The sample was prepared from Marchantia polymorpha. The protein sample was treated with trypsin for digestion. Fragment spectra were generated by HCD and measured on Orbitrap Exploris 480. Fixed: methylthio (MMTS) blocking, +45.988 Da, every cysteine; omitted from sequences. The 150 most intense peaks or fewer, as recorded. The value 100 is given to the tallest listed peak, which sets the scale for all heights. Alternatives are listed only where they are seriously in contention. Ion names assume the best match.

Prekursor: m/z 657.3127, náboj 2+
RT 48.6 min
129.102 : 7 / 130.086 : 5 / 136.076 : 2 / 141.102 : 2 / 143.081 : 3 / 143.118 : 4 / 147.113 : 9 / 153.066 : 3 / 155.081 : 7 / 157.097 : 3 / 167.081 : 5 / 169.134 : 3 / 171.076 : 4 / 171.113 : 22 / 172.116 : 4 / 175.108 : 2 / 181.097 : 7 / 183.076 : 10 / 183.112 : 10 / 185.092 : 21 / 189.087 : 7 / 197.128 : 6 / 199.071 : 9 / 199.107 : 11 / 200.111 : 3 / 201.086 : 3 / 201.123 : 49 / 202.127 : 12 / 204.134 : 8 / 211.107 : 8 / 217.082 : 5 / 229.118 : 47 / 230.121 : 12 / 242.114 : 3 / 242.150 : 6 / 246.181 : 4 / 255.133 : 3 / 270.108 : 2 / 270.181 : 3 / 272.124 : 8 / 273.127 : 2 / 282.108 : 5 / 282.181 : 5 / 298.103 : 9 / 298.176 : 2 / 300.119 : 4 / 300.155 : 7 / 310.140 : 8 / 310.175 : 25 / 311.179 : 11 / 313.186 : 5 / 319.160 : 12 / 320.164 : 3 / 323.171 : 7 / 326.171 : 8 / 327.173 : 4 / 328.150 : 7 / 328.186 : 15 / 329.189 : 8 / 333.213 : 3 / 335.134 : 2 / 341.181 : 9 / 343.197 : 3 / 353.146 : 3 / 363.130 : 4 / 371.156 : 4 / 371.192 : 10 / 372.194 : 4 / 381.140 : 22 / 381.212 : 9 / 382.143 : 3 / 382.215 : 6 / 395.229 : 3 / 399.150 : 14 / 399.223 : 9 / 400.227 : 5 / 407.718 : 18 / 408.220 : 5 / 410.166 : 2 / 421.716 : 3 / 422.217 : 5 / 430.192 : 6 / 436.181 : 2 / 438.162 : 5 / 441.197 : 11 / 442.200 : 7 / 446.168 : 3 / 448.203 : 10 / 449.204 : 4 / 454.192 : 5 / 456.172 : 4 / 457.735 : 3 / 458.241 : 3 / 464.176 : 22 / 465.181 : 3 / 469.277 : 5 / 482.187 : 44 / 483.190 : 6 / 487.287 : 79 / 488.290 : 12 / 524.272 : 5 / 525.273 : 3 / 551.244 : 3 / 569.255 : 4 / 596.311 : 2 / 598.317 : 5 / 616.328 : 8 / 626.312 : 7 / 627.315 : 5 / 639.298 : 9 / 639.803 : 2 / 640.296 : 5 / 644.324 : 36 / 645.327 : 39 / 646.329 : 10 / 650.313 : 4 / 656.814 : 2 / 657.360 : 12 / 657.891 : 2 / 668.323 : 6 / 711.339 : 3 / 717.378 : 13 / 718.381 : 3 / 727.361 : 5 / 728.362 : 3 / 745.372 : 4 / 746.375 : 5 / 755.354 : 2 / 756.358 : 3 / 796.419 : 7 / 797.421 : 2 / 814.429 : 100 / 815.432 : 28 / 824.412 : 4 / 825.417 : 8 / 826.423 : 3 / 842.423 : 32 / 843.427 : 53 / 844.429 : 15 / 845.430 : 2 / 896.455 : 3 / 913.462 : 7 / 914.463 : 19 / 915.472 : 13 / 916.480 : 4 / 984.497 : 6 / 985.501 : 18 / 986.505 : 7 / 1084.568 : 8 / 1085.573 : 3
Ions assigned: y1 +K 147.113 | y2 +V 246.181 | y3 +S 333.213 | y5 +PG 487.287 | y6 +E 616.328 | y7 +T 717.378 | y8 +P 814.429 | y8²⁺ 407.718 | b2 +[Gln->pyro-Glu]-QA 183.076 | b3 +D 298.103 | b4 +T 399.150 | y1-H2O 129.102 | y1-NH3 130.086 | y5-H2O 469.277 | y6-H2O 598.317 | y6-NH3²⁺ 300.155 | y8-H2O 796.419 | b4-H2O 381.140 | b5-H2O 482.187 | a2 155.081 | a3 270.108 | a4 371.156 | internal PGS 242.114 | internal PTE-H2O 310.140 | internal PTE 328.150 | internal PGSV 341.181 | internal PTEPGS 569.255 | b4-H2O iso1 382.143 | y8²⁺ iso1 408.220 | b5-H2O iso1 483.190 | y5 iso1 488.290 | y7 iso1 718.381 | y8-H2O iso1 797.421 | y8 iso1 815.432
Putative peptide: [Gln->pyro-Glu]-QADTTPTEPGSVK
Reliability: 0.99
Mods: cyclisation to pyroglutamate on the N-terminus
Molecular formula: C55H88N14O23
Mass error: -2.9 ppm
Matched intensity: 33%
Bonds covered: 10 of 12
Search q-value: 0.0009
Species: Marchantia polymorpha
Neutral mass: 1312.611 Da